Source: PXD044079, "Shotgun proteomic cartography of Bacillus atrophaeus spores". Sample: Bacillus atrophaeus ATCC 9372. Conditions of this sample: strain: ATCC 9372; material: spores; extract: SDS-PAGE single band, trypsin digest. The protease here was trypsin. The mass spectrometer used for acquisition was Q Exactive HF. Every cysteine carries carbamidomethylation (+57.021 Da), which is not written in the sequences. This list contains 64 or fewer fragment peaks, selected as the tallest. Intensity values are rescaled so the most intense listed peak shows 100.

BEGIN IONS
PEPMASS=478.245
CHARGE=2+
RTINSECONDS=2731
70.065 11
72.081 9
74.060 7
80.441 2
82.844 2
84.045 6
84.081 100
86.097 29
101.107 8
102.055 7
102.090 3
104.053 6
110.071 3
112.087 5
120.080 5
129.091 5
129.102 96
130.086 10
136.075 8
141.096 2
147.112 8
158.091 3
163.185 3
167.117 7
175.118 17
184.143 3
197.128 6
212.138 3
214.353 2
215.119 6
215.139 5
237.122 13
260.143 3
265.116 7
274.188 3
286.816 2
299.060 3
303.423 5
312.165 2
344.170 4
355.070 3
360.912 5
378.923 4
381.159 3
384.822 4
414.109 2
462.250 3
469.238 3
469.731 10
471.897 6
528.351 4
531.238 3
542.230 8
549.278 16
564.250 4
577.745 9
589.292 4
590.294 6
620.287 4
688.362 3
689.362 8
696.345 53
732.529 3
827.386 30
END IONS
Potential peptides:
  KMFSTWR	0.99
PTMs: none; Chemical formula: C44H66N12O10S; Bond coverage: 5 of 6; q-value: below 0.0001; Protein: L-threonine 3-dehydrogenase (tdh, A0ABM5LWF4); Observed mass: 954.475 Da; Stretches of unproven order: T5-W6
Fragment ions:
84.081  immonium K-NH3
696.345  y5
827.386  y6
175.118  y1
549.278  y4
469.731  precursor-NH3²⁺
101.107  a1
74.060  immonium T
104.053  immonium M
120.080  immonium F
112.087  immonium R-NH3
344.170  y2-NH3
469.238  precursor-H2O²⁺
462.250  y3
260.143  b2
158.091  y1-NH3